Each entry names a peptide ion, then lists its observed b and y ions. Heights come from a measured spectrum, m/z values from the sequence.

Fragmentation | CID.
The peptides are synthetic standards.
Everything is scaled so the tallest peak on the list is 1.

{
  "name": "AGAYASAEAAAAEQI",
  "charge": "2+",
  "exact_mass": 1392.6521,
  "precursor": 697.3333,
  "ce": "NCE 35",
  "MZ": [200.103,260.160,363.166,389.203,434.203,460.240,521.235,531.277,592.273,602.314,673.352,721.315,792.352,802.394,863.389,873.431,934.427,960.463,1005.464,1031.500,1134.506,1194.564,1262.565,1265.601],
  "h": [0.01,0.17,0.06,0.20,0.18,0.43,0.11,0.62,0.62,0.41,0.42,0.35,0.41,0.18,0.93,0.10,1.00,0.23,0.71,0.12,0.38,0.02,0.13,0.01],
  "ion": ["b3","y2","b4","y3","b5","y4","b6","y5","b7","y6","y7","b8","b9","y8","b10","y9","b11","y10","b12","y11","b13","y12","b14","y13"]
}

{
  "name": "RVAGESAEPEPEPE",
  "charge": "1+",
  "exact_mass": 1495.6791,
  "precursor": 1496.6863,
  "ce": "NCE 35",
  "MZ": [471.209,513.278,600.251,600.310,671.347,697.304,800.390,897.384,897.442,984.416,1026.485,1123.538,1170.480,1241.517,1252.580,1340.585,1349.633],
  "h": [0.01,0.08,0.03,0.03,0.07,0.03,0.63,0.06,0.06,0.01,0.82,0.05,0.01,0.01,1.00,0.01,0.06],
  "ion": ["y4","b5","y5","b6","b7","y6","b8","y8","b9","y9","b10","b11","y11","y12","b12","y13","b13"]
}

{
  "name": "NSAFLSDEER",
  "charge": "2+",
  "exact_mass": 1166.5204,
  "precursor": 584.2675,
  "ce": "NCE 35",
  "MZ": [175.119,202.082,273.119,304.162,374.677,420.188,433.204,448.211,483.730,527.246,533.272,548.231,620.304,635.263,735.331,748.347,864.373,895.416,966.453,993.416,1053.485],
  "h": [0.02,0.26,0.37,0.06,0.01,0.34,0.05,0.02,0.06,0.06,0.34,0.22,0.07,1.00,0.03,0.96,0.02,0.98,0.38,0.03,0.01],
  "ion": ["y1","b2","b3","y2","y6^2","b4","y3","y7^2","y8^2","y9^2","b5","y4","b6","y5","b7","y6","b8","y7","y8","b9","y9"]
}

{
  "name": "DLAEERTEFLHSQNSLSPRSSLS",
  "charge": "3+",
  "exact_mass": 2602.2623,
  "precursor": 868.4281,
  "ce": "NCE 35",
  "MZ": [275.153,300.155,306.166,367.196,393.198,408.198,429.198,467.254,472.720,524.275,546.254,549.299,558.241,588.304,602.796,646.352,671.325,700.350,714.841,733.384,756.892,778.871,830.426,835.892,846.468,879.408,894.947,933.500,935.950,944.432,945.471,1023.522,1047.543,1088.043,1091.500,1106.043,1149.559,1152.564,1175.601,1188.083,1193.075,1204.584,1244.625,1249.617,1262.634,1341.643,1399.692,1428.675,1512.776,1556.734,1659.845],
  "h": [0.01,0.01,0.01,0.01,0.03,0.01,0.02,0.06,0.05,0.03,0.05,0.04,0.04,0.08,0.05,0.56,0.50,0.58,0.42,0.65,0.13,0.34,0.94,0.39,0.49,0.18,0.02,0.56,0.17,0.36,0.20,0.15,0.57,0.04,0.32,0.05,0.02,0.08,0.30,0.14,0.06,1.00,0.09,0.04,0.74,0.18,0.07,0.03,0.01,0.01,0.01],
  "ion": ["y5^2","b3","y3","y7^2","y4","b7^2","b4","y9^2","b8^2","y10^2","b9^2","y5","b5","y11^2","b10^2","y6","b11^2","y13^2","b12^2","y7","y14^2","b13^2","y15^2","b14^2","y8","b15^2","y16^2","y9","b16^2","b8","y17^2","y18^2","y10","y19^2","b9","b19^2","b20^2","y20^2","y11","y21^2","b21^2","b10","y22^2","b22^2","y12","b11","y13","b12","y14","b13","y15"]
}

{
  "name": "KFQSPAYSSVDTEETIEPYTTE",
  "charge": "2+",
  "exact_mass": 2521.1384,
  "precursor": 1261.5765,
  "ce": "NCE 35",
  "MZ": [404.229,491.261,513.219,588.314,605.791,610.272,656.314,659.351,739.314,785.357,822.414,852.399,892.423,909.446,953.446,956.944,996.479,1005.471,1082.489,1087.002,1095.547,1137.526,1188.050,1210.574,1211.531,1311.622,1312.579,1427.606,1440.664,1526.674,1569.707,1613.706,1670.754,1700.739,1783.839,1863.802,1912.881,1934.839],
  "h": [0.01,0.03,0.01,0.01,0.01,0.59,0.01,0.03,0.25,0.01,0.09,0.03,0.01,0.06,0.05,0.04,0.04,0.02,0.05,0.05,0.20,0.08,0.17,0.11,0.07,0.06,0.05,0.04,0.11,0.01,0.14,0.02,0.10,0.05,0.68,0.03,1.00,0.01],
  "ion": ["b3","b4","y4","b5","b11^2","y5","b12^2","b6","y6","b14^2","b7","y7","b16^2","b8","y8","b17^2","b9","b18^2","y9","b19^2","b10","b20^2","b21^2","b11","y10","b12","y11","y12","b13","y13","b14","y14","b15","y15","b16","y16","b17","y17"]
}

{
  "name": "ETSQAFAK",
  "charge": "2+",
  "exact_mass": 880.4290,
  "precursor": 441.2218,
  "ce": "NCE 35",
  "MZ": [147.113,218.150,231.098,318.130,326.177,365.218,376.701,436.255,446.188,517.225,564.314,651.346,664.294,735.331,752.394],
  "h": [0.38,1.00,0.07,0.04,0.27,0.75,0.03,0.56,0.01,0.03,0.12,0.25,0.04,0.05,0.02],
  "ion": ["y1","y2","b2","b3","y6^2","y3","y7^2","y4","b4","b5","y5","y6","b6","b7","y7"]
}

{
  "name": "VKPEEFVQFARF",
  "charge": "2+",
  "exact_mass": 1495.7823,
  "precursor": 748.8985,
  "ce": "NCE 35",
  "MZ": [228.171,322.187,325.223,384.214,393.224,415.226,454.266,457.748,479.256,522.269,540.293,552.790,583.309,588.308,635.317,666.359,668.352,699.364,730.377,767.420,829.445,914.488,957.504,1043.531,1104.572,1172.573,1175.609,1269.626,1331.711,1397.721],
  "h": [0.04,0.03,0.01,0.01,0.03,0.01,0.01,0.01,0.01,0.01,0.07,0.11,0.07,0.01,1.00,0.22,0.11,0.12,0.11,0.08,0.04,0.09,0.03,0.10,0.04,0.03,0.02,1.00,0.01,0.01],
  "ion": ["b2","y2","b3","y6^2","y3","b7^2","b4","y7^2","b8^2","y8^2","y4","b9^2","b5","b10^2","y10^2","b11^2","y5","y11^2","b6","y6","b7","y7","b8","y8","b9","y9","b10","y10","b11","y11"]
}